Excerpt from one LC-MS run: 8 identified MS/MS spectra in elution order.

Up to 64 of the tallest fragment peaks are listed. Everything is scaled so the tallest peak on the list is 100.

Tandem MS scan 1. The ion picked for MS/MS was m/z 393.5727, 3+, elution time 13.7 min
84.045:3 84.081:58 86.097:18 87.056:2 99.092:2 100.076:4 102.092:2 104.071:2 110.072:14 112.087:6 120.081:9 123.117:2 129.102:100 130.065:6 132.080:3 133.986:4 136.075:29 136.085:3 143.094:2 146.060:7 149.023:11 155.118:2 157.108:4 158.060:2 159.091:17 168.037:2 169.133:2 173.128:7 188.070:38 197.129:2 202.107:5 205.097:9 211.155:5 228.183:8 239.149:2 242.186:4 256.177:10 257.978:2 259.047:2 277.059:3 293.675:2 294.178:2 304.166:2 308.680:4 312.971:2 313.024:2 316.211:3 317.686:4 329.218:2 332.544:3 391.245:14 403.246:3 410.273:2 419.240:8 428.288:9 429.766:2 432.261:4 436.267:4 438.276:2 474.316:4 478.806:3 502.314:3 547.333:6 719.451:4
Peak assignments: 84.081 is imm(K-NH3); 136.075 is imm(Y); 86.097 is imm(L/I); 159.091 is imm(W); 391.245 is a3; 256.177 is b2; 428.288 is internal SLKV; 205.097 is y1; 120.081 is b2-NH3^2; 228.183 is a2; 419.240 is b3; 112.087 is imm(R-NH3); 547.333 is b4; 432.261 is y3; 317.686 is b5^2; 308.680 is b5-H2O^2; 478.806 is b8-H2O^2; 304.166 is y2; 438.276 is b7^2; 429.766 is b7-NH3^2; 239.149 is b2-NH3; 329.218 is internal KSL
Candidate: RVYKSLKVW (secure, 99%)
Molecular formula: C57H91N15O12
Precursor mass error: -0.8 ppm
Source protein: Pre-mRNA-splicing factor SYF1 (XAB2, Q9HCS7)

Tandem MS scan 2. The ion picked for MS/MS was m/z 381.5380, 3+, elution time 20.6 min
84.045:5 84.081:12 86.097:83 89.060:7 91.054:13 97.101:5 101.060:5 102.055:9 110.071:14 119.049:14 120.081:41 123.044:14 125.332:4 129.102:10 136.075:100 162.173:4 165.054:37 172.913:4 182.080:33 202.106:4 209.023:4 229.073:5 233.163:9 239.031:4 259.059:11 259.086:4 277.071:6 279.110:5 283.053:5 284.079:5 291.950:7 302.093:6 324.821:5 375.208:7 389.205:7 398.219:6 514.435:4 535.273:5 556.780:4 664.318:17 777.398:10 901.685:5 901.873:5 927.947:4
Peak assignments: 136.075 is imm(Y); 86.097 is imm(L/I); 120.081 is imm(F); 182.080 is y1; 664.318 is b5; 110.071 is imm(H); 777.398 is b6; 102.055 is imm(E); 233.163 is a2; 389.205 is b6^2; 398.219 is b3; 84.045 is imm(E-H2O); 535.273 is b4
Candidate: FIHHELLAY (secure, 98%)
Molecular formula: C56H79N13O13
Precursor mass error: +0.1 ppm
Source protein: Dynamin-2 (DNM2, P50570)

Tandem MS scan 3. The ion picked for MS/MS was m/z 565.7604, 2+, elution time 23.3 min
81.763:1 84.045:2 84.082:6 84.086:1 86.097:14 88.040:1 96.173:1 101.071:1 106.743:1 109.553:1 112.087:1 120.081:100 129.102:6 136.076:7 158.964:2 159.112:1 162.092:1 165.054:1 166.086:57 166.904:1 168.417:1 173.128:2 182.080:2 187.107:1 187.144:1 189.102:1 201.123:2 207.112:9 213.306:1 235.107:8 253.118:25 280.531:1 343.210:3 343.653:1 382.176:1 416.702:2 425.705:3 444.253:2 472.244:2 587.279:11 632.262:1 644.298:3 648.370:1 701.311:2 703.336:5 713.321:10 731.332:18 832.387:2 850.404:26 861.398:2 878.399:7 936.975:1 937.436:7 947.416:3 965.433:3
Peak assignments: 120.081 is imm(F); 166.086 is y1; 850.404 is a8; 253.118 is y2; 731.332 is b7; 587.279 is b5; 713.321 is b7-H2O; 235.107 is y2-H2O; 878.399 is b8; 937.436 is a9; 703.336 is a7; 947.416 is b9-H2O; 965.433 is b9; 644.298 is b6; 343.210 is b3; 84.045 is imm(E-H2O); 159.112 is a2; 187.107 is b2; 88.040 is imm(D); 382.176 is y3-H2O; 112.087 is imm(R-NH3)
Candidate: VSREDGSFSF (secure, 99%)
Molecular formula: C49H71N13O18
Precursor mass error: +2.0 ppm

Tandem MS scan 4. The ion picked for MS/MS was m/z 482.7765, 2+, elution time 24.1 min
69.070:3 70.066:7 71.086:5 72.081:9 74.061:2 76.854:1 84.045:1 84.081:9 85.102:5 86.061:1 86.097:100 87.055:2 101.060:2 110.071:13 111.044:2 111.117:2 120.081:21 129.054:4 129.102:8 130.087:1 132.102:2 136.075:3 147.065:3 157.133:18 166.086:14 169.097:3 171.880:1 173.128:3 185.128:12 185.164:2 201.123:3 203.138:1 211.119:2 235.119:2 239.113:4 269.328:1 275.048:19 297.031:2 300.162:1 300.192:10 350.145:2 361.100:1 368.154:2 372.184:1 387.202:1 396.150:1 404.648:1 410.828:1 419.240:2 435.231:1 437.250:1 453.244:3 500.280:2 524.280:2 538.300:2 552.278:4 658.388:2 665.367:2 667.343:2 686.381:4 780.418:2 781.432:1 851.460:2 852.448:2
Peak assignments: 86.097 is imm(L/I); 157.133 is a2; 110.071 is imm(H); 185.128 is b2; 300.192 is y3; 70.066 is imm(P); 239.113 is internal TH; 169.097 is internal PA; 780.418 is y7; 368.154 is internal ETH; 74.061 is imm(T); 419.240 is y4-H2O; 851.460 is y8; 350.145 is internal ETH-H2O; 211.119 is internal TH-CO; 538.300 is y5; 667.343 is y6; 235.119 is internal HP; 665.367 is b6; 132.102 is y1; 437.250 is y4; 203.138 is y2; 84.045 is imm(E-H2O)
Candidate: LALETHPAL (secure, 99%)
Molecular formula: C44H73N11O13
Precursor mass error: -0.5 ppm
Source protein: DNA-binding protein inhibitor ID-4 (ID4, P47928)

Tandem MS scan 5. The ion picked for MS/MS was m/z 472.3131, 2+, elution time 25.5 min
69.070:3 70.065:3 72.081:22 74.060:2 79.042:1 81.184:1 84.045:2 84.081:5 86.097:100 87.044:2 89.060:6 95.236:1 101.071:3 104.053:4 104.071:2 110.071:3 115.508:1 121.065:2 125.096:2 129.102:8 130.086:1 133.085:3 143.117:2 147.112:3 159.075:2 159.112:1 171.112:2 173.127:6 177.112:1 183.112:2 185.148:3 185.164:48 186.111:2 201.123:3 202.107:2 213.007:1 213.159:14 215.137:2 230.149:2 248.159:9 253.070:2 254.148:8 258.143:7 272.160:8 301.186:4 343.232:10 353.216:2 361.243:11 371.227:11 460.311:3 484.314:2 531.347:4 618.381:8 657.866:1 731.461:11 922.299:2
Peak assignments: 86.097 is imm(L/I); 185.164 is a2; 72.081 is imm(V); 213.159 is b2; 731.461 is y7; 361.243 is y3; 371.227 is internal VLSA; 343.232 is y3-H2O; 248.159 is y2; 254.148 is internal LSA-H2O; 129.102 is y1-H2O; 618.381 is y6; 272.160 is internal LSA; 258.143 is internal SAV; 173.127 is internal LS-CO; 84.081 is imm(K-NH3); 531.347 is y5; 147.112 is y1; 460.311 is y4; 201.123 is internal LS; 143.117 is internal AV-CO; 183.112 is internal LS-H2O; 215.137 is internal IT; 230.149 is y2-H2O; 484.314 is b5; 171.112 is internal AV; 74.060 is imm(T); 159.075 is internal SA; 130.086 is y1-NH3
Candidate: IVLSAVITK (secure, 99%)
Molecular formula: C44H82N10O12
Precursor mass error: +0.3 ppm
Source protein: E3 ubiquitin-protein ligase RNF213 (RNF213, Q63HN8)

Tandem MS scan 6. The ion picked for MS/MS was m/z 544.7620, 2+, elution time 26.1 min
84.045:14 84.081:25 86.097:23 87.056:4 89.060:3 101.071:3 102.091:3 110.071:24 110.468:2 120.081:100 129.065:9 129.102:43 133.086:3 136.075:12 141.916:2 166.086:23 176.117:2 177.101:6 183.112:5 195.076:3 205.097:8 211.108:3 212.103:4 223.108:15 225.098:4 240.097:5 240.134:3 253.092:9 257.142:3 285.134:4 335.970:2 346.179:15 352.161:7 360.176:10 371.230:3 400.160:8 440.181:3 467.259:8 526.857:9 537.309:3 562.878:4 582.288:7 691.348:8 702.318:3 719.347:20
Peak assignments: 120.081 is imm(F); 84.081 is imm(K-NH3); 110.071 is imm(H); 166.086 is y1; 719.347 is b6; 223.108 is y2; 84.045 is a1; 360.176 is b6^2; 253.092 is internal DH; 691.348 is a6; 400.160 is internal DHF; 467.259 is b4; 205.097 is y2-H2O; 352.161 is y6-H2O^2; 582.288 is b5; 240.097 is b2; 212.103 is a2; 285.134 is internal HF; 225.098 is internal DH-CO; 702.318 is b6-NH3; 257.142 is internal HF-CO; 101.071 is imm(Q)
Candidate: [Gln->pyro-Glu]-QQKVDHFGF (secure, 99%)
Molecular formula: C51H69N13O14
Precursor mass error: +0.7 ppm
Source protein: Lysosomal Pro-X carboxypeptidase (PRCP, P42785)

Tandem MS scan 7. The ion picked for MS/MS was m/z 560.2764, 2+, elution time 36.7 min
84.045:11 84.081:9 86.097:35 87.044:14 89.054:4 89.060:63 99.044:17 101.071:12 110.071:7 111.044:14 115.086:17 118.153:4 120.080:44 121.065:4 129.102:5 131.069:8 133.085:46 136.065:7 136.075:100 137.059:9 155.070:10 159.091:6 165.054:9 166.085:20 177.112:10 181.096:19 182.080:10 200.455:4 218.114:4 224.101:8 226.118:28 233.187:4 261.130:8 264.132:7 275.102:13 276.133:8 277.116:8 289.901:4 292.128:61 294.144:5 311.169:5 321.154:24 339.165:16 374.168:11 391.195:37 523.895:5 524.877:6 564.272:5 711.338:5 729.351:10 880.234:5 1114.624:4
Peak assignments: 136.075 is imm(Y); 292.128 is b2; 120.080 is imm(F); 391.195 is b3; 166.085 is y1; 339.165 is internal PGPS; 275.102 is b2-NH3; 101.071 is imm(Q); 84.045 is imm(Q-NH3); 374.168 is b3-NH3; 729.351 is b7; 276.133 is y2-H2O; 277.116 is y2-NH3; 264.132 is a2; 564.272 is internal PGPSPQ; 711.338 is b7-H2O; 294.144 is y2
Candidate: YQVPGPSPQF (secure, 99%)
Molecular formula: C53H74N12O15
Precursor mass error: -1.3 ppm
Source protein: Breast cancer anti-estrogen resistance protein 1 (BCAR1, P56945)

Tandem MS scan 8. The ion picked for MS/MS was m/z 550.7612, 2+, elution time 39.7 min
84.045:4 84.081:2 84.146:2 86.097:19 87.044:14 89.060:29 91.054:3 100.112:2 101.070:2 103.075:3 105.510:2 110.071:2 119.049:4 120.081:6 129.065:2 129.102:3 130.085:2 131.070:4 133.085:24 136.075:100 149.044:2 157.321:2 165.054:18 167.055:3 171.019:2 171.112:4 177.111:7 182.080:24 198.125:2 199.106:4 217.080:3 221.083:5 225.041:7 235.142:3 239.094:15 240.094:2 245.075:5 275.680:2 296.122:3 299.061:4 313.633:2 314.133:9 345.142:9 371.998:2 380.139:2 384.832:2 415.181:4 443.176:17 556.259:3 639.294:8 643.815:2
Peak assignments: 136.075 is imm(Y); 182.080 is y1; 86.097 is imm(L/I); 443.176 is b4; 314.133 is b3; 345.142 is y2; 639.294 is b6-H2O; 245.075 is internal DE; 171.112 is a2; 415.181 is a4; 199.106 is b2; 84.045 is imm(E-H2O); 556.259 is b5; 296.122 is b3-H2O; 217.080 is internal TD
Candidate: PTDEITVYY (secure, 99%)
Molecular formula: C51H73N9O18
Precursor mass error: +0.4 ppm
Source protein: Isoleucine--tRNA ligase, cytoplasmic (IARS1, P41252)

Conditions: Sample origin: Homo sapiens. Experimental condition: material: kidney tumour tissue; clinical group: renal cell carcinoma; extract: HLA class I immunopeptides (W6/32 immunoprecipitation); fraction: 3. Which protease was used? None; the peptides were measured undigested. Instrument of acquisition: Q Exactive HF.